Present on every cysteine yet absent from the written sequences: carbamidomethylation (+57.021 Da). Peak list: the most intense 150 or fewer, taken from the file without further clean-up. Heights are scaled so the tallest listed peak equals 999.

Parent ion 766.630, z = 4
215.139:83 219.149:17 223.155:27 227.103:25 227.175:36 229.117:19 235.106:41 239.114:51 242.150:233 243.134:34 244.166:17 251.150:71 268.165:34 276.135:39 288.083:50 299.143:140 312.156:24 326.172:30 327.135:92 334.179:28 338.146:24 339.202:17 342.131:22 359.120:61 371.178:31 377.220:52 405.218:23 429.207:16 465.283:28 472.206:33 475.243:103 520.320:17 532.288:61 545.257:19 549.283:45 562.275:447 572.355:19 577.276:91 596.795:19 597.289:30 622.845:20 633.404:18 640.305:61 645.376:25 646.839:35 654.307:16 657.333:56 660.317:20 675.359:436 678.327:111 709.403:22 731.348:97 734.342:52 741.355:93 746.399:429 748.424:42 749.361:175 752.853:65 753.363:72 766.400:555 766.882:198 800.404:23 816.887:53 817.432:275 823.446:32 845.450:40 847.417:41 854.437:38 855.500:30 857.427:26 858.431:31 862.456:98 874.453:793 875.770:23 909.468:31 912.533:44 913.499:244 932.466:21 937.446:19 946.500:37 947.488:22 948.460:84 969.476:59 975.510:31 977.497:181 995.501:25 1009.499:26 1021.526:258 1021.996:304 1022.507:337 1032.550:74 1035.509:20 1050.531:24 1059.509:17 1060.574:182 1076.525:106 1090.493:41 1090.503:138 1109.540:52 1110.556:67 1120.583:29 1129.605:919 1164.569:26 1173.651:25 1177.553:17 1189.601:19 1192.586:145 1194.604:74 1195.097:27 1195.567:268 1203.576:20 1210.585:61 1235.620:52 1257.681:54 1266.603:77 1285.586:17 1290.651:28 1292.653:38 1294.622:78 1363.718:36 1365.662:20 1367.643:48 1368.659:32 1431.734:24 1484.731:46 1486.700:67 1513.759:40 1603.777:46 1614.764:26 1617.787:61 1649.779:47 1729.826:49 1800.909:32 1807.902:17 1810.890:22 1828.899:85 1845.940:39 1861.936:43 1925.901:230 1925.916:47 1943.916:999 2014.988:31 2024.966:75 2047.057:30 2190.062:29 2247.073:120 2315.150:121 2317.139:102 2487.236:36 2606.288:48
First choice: YYLHTAPEDLTGRDPVDVFGAALSHYR (0.99)
PTMs: none
Calculated monoisotopic mass: 3062.4886 Da
Backbone bonds with an ion: 18 of 26
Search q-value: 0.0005
Protein: NAD-specific glutamate dehydrogenase (gdhB2, A0ABY3Z564)
Location: 46-72
Taxon: Streptomyces rimosus
Neutral mass: 3062.491 Da
Labelled peaks:
- 215.139: int. LT
- 223.155: int. LH-CO
- 227.103: int. PE
- 229.117: int. DL
- 239.114: int. HT
- 251.150: int. LH
- 276.135: int. FGA
- 299.143: a_2
- 312.156: int. DPV
- 327.135: b_2
- 342.131: int. PED
- 475.243: y_3
- 549.283: a_4
- 562.275: y_4
- 577.276: b_4
- 660.317: b_5-H2O
- 675.359: y_5
- 678.327: b_5
- 731.348: b_6-H2O
- 746.399: y_6
- 749.361: b_6
- 800.404: y_7-NH3
- 816.887: b_14++
- 817.432: y_7
- 857.427: y_8-NH3
- 874.453: y_8
- 1021.526: y_9
- 1021.996: b_18++
- 1090.493: b_9
- 1109.540: y_20++
- 1120.583: y_10
- 1203.576: b_10
- 1235.620: y_11
- 1431.734: y_13
- 1614.764: b_14-H2O
- 1729.826: b_15
- 1810.890: b_16-H2O
- 1828.899: b_16
- 1925.901: b_17-H2O
- 1943.916: b_17
- 2024.966: b_18-H2O
- 2190.062: b_19
- 2247.073: b_20
- 2315.150: y_21
- 2487.236: y_23
- 2606.288: y_24-H2O

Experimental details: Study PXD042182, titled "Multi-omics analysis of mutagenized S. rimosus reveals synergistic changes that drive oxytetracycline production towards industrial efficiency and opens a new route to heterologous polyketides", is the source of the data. This one is from Streptomyces rimosus subsp. rimosus. The sample: material: cells. The proteins underwent trypsin digestion. The peptides were measured on Q Exactive HF. Note that fragments of known charge are reported as if singly charged.